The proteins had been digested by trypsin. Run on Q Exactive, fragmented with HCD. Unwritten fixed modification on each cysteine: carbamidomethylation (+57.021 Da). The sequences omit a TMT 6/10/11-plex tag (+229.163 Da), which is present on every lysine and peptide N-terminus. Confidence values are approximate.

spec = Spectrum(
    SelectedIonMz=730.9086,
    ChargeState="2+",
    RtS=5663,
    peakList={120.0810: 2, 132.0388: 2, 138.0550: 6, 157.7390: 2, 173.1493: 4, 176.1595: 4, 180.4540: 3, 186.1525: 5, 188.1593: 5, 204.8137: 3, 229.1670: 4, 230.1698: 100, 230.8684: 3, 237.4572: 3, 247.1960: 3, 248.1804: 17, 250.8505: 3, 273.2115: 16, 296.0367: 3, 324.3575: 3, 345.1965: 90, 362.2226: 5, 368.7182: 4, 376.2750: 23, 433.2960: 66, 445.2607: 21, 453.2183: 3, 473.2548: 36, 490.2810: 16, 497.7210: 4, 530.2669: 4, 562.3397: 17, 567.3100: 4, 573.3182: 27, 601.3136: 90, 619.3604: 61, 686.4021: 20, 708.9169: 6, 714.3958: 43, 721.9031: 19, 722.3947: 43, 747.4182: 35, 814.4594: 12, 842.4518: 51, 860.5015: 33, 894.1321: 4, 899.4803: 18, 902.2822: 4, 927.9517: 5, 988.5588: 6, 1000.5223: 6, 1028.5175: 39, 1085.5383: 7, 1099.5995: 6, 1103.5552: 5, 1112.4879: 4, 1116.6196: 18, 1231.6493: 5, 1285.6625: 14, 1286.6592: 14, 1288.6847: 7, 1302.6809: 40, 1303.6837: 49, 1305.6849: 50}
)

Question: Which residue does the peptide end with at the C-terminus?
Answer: Lysine, written K.

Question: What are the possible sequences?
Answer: DQQLQGEGK (prob. 0.99)

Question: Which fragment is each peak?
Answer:
y1	376.28
y2	433.30
y3	562.34
y4	619.36
y5	747.42
y6	860.50
y7	988.56
y8	1116.62
b1	345.20
b2	473.25
b3	601.31
b4	714.40
b5	842.45
b6	899.48
b7	1028.52
b8	1085.54
y8-NH3	1099.60
a2	445.26
a3	573.32
a4	686.40
a5	814.46
a7	1000.52
precursor-H2O++	721.90
precursor-NH3++	722.39
tag ion	230.17

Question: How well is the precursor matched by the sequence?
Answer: From the calculated m/z, 730.9091, an error of -0.7 ppm follows.

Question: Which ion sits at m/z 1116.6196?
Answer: m/z: 1116.6196 | Ion: y8 | Description: the last 8 residues (QQLQGEGK), charge 1+

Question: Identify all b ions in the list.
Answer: b1, b2, b3, b4, b5, b6, b7 and b8.